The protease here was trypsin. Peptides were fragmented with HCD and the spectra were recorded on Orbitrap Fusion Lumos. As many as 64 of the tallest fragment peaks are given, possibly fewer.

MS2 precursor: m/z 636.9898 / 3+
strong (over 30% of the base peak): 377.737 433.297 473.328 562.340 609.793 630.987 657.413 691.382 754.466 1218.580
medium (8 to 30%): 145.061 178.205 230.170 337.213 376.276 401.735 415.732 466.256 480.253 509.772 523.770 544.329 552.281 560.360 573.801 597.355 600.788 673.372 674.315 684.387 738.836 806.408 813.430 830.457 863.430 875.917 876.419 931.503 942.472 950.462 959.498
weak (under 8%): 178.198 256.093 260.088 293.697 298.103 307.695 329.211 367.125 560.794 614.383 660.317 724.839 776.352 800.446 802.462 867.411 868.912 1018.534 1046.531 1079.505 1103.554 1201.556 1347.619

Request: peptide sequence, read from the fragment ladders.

A precursor at m/z 636.9898 with charge 3+ means a neutral mass of 1907.948 Da.

y series, read from the C-terminus, beginning at water plus a proton (19.018):
y1 376.276: +357.258 = K(+229.16)
y2 433.297: +57.021 = G
y3 562.340: +129.043 = E
y4 691.382: +129.042 = E
y5 806.408: +115.026 = D
y6 863.430: +57.022 = G
y7 950.462: +87.032 = S
y8 1079.505: +129.043 = E
Step from the final y ion to the whole peptide (MH+): 829.45 = residues left unassigned

b series, read from the N-terminus, beginning at a proton (1.007):
b 614.383: +613.376 = residues left unassigned
b 830.457: +216.074 = possibly D + T, or E + S (order not shown)
b 959.498: +129.041 = E
b 1046.531: +87.033 = S
b 1103.554: +57.023 = G
b 1218.580: +115.026 = D
b 1347.619: +129.039 = E
Taking water and the last b ion from MH+ leaves 543.33 = possibly K(+229.16) + W (order not shown)

Partial sequence: (613.376 Da)(216.074 Da)ESGDEEGK(tmt).

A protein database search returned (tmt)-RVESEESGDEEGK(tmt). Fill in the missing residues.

613.376: (tmt)-RVE, 613.375 by calculation
216.074: SE, 216.075 by calculation
Calculated mass 1907.948 Da; observed 1907.948 Da.

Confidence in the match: very high
Fragment ions:
145.061,internal-SG
230.170,tag ion
260.088,internal-SGD
307.695,b3^2
376.276,y1
415.732,b5^2
433.297,y2
480.253,b6^2
523.770,b7^2
544.329,y3-18
552.281,b8^2
562.340,y3
597.355,b3-17
600.788,b9-18^2
609.793,b9^2
614.383,b3
630.987,precursor-18^3
673.372,y4-18
674.315,b10^2
684.387,b4-17
691.382,y4
738.836,b11^2
802.462,a5
806.408,y5
813.430,b5-17
830.457,b5
863.430,y6
931.503,a6
942.472,b6-17
950.462,y7
959.498,b6
1018.534,a7
1046.531,b7
1079.505,y8
1103.554,b8
1201.556,b9-17
1218.580,b9
1347.619,b10